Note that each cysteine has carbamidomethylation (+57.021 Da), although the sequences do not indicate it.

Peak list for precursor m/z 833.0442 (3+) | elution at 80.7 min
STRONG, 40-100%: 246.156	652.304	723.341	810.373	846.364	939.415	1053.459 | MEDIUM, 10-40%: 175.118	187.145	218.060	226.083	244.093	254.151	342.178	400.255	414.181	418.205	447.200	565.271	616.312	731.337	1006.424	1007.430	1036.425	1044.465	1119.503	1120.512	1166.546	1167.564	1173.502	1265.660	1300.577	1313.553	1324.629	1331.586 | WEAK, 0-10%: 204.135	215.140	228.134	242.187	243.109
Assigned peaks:
mz,ion
175.12,y1 +R
246.16,y2 +A
418.21,y4 +GD
565.27,y5 +F
652.30,y6 +S
723.34,y7 +A
810.37,y8 +S
939.42,y9 +E
1053.46,y10 +N
1166.55,y11 +L
242.19,b2 +IK
616.31,b5 +DCV
731.34,b6 +D
846.36,b7 +D
1044.47,b9 +PT
1173.50,b10 +E
1331.59,b12 +GT
1036.43,y10-NH3
1313.55,b12-H2O
187.15,int. TL-CO
215.14,int. TL
226.08,int. NE-H2O
228.13,int. LN
244.09,int. NE
Peptide: IKDCVDDPTEGTLNESASFGDAR, 0.99
Chemical formula: C102H161N29O42S
Precursor error: +1.3 ppm
Intensity explained: 76%
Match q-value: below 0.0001
Organism: Rattus norvegicus
Order taken from the database: I1-K2, D3-V5, P8-T9, G11-T12, G20-D21

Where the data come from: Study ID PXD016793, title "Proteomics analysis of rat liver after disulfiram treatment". Taxonomy: Rattus norvegicus. Recorded for this sample: strain: Sprague-Dawley; material: liver; treatment: disulfiram; dose: 100 mg/kg body weight; medium: standard diet; time: 12 weeks. The protease here was trypsin. How were the spectra acquired? On Q Exactive, using HCD.